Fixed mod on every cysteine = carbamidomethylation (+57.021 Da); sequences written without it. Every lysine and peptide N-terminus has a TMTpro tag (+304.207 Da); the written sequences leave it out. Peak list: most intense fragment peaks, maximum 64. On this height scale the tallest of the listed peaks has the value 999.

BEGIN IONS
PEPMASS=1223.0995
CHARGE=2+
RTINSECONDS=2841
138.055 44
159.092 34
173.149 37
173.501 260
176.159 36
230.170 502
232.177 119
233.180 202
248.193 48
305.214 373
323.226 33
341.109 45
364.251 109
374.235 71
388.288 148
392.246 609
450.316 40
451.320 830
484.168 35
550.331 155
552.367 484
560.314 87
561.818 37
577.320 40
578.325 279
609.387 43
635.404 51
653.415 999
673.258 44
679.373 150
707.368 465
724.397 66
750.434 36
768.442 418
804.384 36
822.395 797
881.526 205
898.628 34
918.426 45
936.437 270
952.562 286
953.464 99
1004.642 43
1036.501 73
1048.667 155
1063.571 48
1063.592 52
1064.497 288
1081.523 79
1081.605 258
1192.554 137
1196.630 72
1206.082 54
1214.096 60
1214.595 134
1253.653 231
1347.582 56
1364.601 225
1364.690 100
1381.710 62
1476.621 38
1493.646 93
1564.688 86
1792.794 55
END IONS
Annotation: 451.320 [y1 +K] | 552.367 [y2 +T] | 653.415 [y3 +T] | 768.442 [y4 +D] | 881.526 [y5 +L] | 952.562 [y6 +A] | 1081.605 [y7 +E] | 1196.630 [y8 +D] | 1253.653 [y9 +G] | 1381.710 [y10 +Q] | 392.246 [b1 +S] | 578.325 [b2 +W] | 707.368 [b3 +E] | 822.395 [b4 +D] | 936.437 [b5 +N] | 1064.497 [b6 +Q] | 1192.554 [b7 +Q] | 1364.601 [b9 +GD] | 1493.646 [b10 +E] | 1564.688 [b11 +A] | 1792.794 [b13 +LD] | 635.404 [y3-H2O] | 750.434 [y4-H2O] | 1063.592 [y7-H2O] | 1364.690 [y10-NH3] | 560.314 [b2-H2O] | 804.384 [b4-H2O] | 918.426 [b5-H2O] | 1347.582 [b9-NH3] | 1476.621 [b10-NH3] | 364.251 [a1] | 550.331 [a2] | 679.373 [a3] | 1036.501 [a6] | 1214.096 [parent-H2O++] | 1214.595 [parent-NH3++] | 159.092 [imm W] | 305.214 [intact tag]
Putative peptide: SWEDNQQGDEALDTTK
Reliability: 0.99
Elemental formula: C91[13C]14H163N23[15N]4O39
Precursor error: -4.4 ppm
Intensity explained: 79%
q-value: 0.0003
Observed mass: 2444.184 Da
Residues the ladder does not order: none

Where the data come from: Species sampled: Rattus norvegicus. Experimental condition: material: whole brain. Enzyme: trypsin. Acquisition: HCD on Orbitrap Fusion.